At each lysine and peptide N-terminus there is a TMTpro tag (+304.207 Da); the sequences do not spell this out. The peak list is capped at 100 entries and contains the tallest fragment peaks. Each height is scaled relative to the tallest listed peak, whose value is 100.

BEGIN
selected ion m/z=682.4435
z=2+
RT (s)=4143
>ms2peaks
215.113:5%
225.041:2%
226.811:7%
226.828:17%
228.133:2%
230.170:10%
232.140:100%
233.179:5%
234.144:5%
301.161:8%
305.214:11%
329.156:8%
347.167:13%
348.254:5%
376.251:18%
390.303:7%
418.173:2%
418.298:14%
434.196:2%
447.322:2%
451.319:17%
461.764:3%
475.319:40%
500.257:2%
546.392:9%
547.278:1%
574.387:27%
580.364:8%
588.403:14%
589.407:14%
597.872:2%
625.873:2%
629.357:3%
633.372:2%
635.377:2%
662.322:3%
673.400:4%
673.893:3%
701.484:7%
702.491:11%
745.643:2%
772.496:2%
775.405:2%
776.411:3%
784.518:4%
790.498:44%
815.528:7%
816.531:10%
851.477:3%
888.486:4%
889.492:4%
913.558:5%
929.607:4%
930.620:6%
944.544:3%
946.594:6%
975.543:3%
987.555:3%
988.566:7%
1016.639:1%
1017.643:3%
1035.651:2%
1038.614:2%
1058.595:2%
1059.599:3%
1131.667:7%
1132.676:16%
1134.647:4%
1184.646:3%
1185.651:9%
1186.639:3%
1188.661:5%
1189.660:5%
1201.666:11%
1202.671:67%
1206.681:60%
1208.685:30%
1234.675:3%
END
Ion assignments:
| m/z | ion |
|---|---|
| 790.50 | y(4)+ |
| 475.32 | b(2)+ |
| 574.39 | b(3)+ |
| 451.32 | y(1)+ |
| 418.30 | b(1)+ |
| 305.21 | intact tag |
| 546.39 | a(3)+ |
| 580.36 | y(2)+ |
| 390.30 | a(1)+ |
| 946.59 | y(6)+ |
| 913.56 | b(6)+ |
| 784.52 | b(5)+ |
| 447.32 | a(2)+ |
Possible sequences:
#1 LGVPLEK: 75%
#2 something else: 25%

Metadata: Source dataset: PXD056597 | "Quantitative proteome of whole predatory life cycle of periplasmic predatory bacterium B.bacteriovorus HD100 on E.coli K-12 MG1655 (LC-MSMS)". Sample species: Bdellovibrio bacteriovorus HD100. Recorded for this sample: strain: HD100 and K-12 MG1655; material: cell pellet; genotype: wild type; medium: Ca/HEPES buffer. Cleaved with trypsin. Spectra from Orbitrap Fusion Lumos.